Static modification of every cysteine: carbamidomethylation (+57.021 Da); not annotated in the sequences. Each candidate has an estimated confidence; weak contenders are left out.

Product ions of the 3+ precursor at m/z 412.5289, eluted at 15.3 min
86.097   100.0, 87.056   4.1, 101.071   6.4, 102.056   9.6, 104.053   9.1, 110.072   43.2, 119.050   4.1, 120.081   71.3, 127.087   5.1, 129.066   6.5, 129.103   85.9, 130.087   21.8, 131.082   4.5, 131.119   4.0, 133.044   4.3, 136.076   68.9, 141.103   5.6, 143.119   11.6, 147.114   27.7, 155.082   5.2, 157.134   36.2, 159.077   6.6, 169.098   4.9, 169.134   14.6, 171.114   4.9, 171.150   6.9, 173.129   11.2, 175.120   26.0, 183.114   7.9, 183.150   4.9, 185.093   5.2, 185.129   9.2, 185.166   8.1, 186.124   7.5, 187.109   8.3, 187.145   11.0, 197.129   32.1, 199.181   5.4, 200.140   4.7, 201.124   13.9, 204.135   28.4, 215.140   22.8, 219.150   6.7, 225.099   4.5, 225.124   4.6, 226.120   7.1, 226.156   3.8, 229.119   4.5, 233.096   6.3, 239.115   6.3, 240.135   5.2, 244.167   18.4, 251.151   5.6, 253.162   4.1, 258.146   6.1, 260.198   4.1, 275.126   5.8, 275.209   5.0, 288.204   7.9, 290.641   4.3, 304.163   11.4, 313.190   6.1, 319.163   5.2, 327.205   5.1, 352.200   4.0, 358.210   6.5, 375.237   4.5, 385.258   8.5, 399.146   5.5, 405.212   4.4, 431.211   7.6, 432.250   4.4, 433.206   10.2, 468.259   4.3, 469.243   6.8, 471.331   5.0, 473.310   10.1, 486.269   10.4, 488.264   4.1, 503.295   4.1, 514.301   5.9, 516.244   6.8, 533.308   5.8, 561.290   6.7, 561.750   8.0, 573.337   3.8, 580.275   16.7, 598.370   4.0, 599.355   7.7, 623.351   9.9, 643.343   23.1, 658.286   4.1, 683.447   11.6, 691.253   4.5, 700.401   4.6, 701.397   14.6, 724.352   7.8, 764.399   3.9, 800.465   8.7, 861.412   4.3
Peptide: ICTHYELDGK (0.95)
Elemental formula: C53H82N14O18S
Error: -0.3 ppm
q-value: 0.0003
Precursor neutral mass: 1234.565 Da
Order not fixed by the main ion series: C2-T3
Ions assigned: 86.097 = immonium L/I | 102.056 = immonium E | 110.072 = immonium H | 129.103 = y1-H2O | 130.087 = y1-NH3 | 133.044 = immonium C(cam) | 136.076 = immonium Y | 147.114 = y1 | 186.124 = y2-H2O | 187.109 = y2-NH3 | 204.135 = y2 | 319.163 = y3 | 399.146 = int CTH | 431.211 = y7++ | 432.250 = y4 | 561.290 = y5 | 561.750 = y9++ | 724.352 = y6 | 861.412 = y7

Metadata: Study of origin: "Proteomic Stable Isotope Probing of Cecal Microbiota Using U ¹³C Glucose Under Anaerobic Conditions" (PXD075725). The sample: organism: mouse cecal microbiota; treatment: 100% U-13C glucose labelling; medium: deoxygenated M9 medium with 0.3 g/L sodium thioglycolate; setting: anaerobic incubation. The protease used was trypsin. Instrument: Orbitrap Fusion Lumos, HCD.